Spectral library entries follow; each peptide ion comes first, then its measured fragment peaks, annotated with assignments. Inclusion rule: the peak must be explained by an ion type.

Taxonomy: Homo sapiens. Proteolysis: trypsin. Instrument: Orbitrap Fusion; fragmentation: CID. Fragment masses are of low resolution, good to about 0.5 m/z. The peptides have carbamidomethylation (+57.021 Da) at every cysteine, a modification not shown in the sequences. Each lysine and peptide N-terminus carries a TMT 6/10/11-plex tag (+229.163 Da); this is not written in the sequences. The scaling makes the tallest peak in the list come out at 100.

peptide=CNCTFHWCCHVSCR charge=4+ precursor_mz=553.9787
    422.33 : 86.7 "y3"
    434.84 : 34.4 "y9 3+"
    489.78 : 18.2 "y7 2+"
    504.39 : 25.3 "b2"
    525.36 : 61.8 "b6 2+"
    565.15 : 41.9 "b10 3+"
    583.05 : 58.2 "y8 2+"
    598.19 : 24.7 "b11 3+"
    651.74 : 100.0 "y9 2+"
    778.54 : 41.5 "b9 2+"
Chance of being right: 99%

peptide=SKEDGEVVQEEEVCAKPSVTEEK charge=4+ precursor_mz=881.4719
    459.98 : 46.6 "b4 2+"
    552.97 : 40.3 "b6 2+"
    602.52 : 45.8 "b7 2+"
    651.96 : 41.7 "b8 2+"
    716.00 : 37.5 "b9 2+"
    723.94 : 18.4 "y9 2+"
    735.30 : 15.3 "y4"
    780.60 : 37.4 "b10 2+"
    835.84 : 100.0 "b16 3+ or b11-H2O 2+"
    853.17 : 19.6 "y11 2+"
    909.09 : 32.5 "b12 2+"
    918.04 : 38.7 "y12 2+"
    959.01 : 32.5 "b13 2+"
    982.55 : 36.6 "y13 2+"
    1018.26 : 66.6 "y7"
    1047.01 : 41.8 "y14 2+"
    1110.71 : 18.7 "y15 2+"
    1160.18 : 14.7 "y16 2+"
    1303.22 : 62.0 "y19 2+"
Chance of being right: 99%